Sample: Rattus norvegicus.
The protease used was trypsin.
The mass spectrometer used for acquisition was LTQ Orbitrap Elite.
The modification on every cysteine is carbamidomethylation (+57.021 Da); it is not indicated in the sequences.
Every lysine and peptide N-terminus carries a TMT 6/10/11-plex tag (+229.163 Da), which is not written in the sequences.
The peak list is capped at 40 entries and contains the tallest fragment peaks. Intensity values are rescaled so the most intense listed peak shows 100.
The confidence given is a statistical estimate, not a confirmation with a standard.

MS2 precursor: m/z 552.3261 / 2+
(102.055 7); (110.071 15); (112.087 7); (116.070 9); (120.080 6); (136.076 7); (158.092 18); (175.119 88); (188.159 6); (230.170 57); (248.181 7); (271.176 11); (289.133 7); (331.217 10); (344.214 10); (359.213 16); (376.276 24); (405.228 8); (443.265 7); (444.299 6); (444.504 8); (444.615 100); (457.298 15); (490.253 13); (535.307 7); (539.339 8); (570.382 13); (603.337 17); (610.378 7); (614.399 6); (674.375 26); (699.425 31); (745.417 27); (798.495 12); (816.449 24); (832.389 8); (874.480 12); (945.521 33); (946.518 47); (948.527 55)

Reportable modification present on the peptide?
None.

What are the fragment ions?
175.12 [y1+ +R] | 614.40 [y6+] | 359.21 [b1+ +E] | 490.25 [b2+ +M] | 603.34 [b3+ +L] | 674.38 [b4+ +A] | 745.42 [b5+ +A] | 816.45 [b6+ +A] | 158.09 [y1-NH3+] | 271.18 [y2-NH3+] | 331.22 [a1+] | 102.06 [immonium E] | 112.09 [immonium R-NH3] | 230.17 [intact tag]

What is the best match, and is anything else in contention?
EMLAAALR (prob. 99%)

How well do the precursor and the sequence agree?
The mass error is +0.4 ppm, as the calculated m/z is 552.3259.